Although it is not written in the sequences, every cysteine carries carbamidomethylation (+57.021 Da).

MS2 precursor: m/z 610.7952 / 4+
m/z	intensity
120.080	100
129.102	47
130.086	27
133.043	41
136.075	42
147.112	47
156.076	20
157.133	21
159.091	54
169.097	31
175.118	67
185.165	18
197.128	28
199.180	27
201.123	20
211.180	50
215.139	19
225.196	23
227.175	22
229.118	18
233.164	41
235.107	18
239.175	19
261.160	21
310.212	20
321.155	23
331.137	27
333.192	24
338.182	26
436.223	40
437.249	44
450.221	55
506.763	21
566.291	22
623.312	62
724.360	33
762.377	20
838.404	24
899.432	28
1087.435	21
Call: [+26.0157]-VLHEAEGHIVTCETNTGEVYR
ID confidence: fairly confident
Mods: an acetaldehyde adduct on the N-terminus | Monoisotopic mass: 2439.1489 Da | Intensity explained: 47% | Backbone bonds with an ion: 11 of 20 | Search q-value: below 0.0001 | Source protein: Small nuclear ribonucleoprotein Sm D3 (SNRPD3, P62318) | Residues: 9-29 | Organism: Homo sapiens | Observed mass: 2439.152 Da
Ions assigned: 133.043: Imm-C(cam) | 136.075: Imm-Y | 175.118: y1 | 201.123: internal-VT | 211.180: a2 | 229.118: internal-EV | 239.175: b2 | 321.155: y2-NH3 | 338.182: y2 | 437.249: y3 | 450.221: b8++ | 506.763: b9++ | 566.291: y4 | 623.312: y5 | 724.360: y6 | 762.377: b7 | 838.404: y7 | 899.432: b8

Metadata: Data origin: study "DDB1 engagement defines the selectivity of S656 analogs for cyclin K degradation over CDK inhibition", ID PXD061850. The sample material stems from Homo sapiens. Experimental condition: strain: OCI-AML5; material: cells. Protein digestion was performed with trypsin. The instrument was Q Exactive HF, and the fragmentation method was HCD.